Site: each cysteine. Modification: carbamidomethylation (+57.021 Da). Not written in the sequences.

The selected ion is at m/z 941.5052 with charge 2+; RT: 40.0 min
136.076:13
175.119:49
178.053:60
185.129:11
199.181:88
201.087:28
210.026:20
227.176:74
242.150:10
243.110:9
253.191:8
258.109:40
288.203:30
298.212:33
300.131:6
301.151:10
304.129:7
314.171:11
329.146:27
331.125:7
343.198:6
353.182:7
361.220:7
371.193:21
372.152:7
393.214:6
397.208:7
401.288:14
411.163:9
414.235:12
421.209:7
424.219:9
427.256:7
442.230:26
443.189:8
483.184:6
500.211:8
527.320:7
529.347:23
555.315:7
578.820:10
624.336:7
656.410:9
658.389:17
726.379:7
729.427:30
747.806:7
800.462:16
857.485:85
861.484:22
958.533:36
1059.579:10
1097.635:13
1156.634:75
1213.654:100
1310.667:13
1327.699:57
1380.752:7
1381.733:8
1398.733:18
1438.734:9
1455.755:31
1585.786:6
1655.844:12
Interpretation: IIAEGANGPTTGAAEQILR
Confidence: secure
Not ruled out: none
PTMs: none | Error: +0.1 ppm | Intensity explained: 79% | Bond coverage: 17 of 18 | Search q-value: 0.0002 | Neutral mass: 1880.996 Da | Order not shown by the fragments: none
Annotation:
y(1)	175.119
int. IA	185.129
a(2)	199.181
int. AE	201.087
b(2)	227.176
int. QI	242.150
int. GAN	243.110
int. EQ	258.109
y(2)	288.203
b(3)	298.212
int. GANG	300.131
int. TGAA	301.151
int. IAE	314.171
int. AEQ	329.146
int. EQI-H2O	353.182
int. EQI	371.193
int. EGAN	372.152
y(3)	401.288
b(4)	427.256
int. AEQI	442.230
a(6)	527.320
y(4)	529.347
b(6)	555.315
y(11) 2+	578.820
y(5)	658.389
b(8)	726.379
y(6)	729.427
y(7)	800.462
y(8)	857.485
y(9)	958.533
y(10)	1059.579
y(11)	1156.634
y(12)	1213.654
y(13)-NH3	1310.667
y(13)	1327.699
y(14)	1398.733
y(15)-NH3	1438.734
y(15)	1455.755
y(17)	1655.844

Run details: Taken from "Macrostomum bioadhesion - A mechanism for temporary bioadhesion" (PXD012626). Sample source (organism): Macrostomum lignano. Experimental condition: strain: DV1; material: tail tissue; extract: deglycosylated. Digestion of the proteins employed trypsin. Instrument used: Q Exactive. Fragmentation used: HCD.